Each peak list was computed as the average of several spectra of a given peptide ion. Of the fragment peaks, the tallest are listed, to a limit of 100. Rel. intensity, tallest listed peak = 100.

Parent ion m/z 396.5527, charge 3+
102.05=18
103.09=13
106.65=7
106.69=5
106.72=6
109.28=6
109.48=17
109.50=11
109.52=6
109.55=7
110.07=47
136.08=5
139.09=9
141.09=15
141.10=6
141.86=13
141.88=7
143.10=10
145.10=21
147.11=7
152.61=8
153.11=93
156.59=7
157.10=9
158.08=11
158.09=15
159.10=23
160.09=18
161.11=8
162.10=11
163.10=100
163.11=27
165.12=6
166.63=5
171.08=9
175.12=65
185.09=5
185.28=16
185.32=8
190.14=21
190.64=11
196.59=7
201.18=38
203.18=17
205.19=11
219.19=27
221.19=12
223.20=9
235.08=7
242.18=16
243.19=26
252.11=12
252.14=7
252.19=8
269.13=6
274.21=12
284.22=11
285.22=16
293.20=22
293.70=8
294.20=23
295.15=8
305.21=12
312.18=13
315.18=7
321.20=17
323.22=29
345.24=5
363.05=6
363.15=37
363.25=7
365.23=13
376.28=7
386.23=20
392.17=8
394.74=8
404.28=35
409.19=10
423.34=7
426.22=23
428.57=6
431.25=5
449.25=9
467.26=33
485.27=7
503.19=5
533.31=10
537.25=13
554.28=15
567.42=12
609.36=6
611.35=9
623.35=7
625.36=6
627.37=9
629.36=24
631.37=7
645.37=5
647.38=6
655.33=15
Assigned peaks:
- 175.12: y1
- 110.07: imm. H
- 404.28: b1
- 426.22: y3
- 102.05: imm. E
- 554.28: y4
- 655.33: y5
- 158.09: y1-NH3
- 537.25: y4-NH3
- 312.18: y2
- 305.21: whole tag
- 409.19: y3-NH3
- 295.15: y2-NH3
- 376.28: a1
- 156.59: y2++
- 269.13: y4-NH3++
Putative IDs: {"[iTRAQ8plex]-VETQNHR": "99%"}
Share of listed intensity explained: 21%
Bond coverage: 6 of 6

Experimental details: Sampled organism(s): Arabidopsis thaliana. Dissociation method: HCD.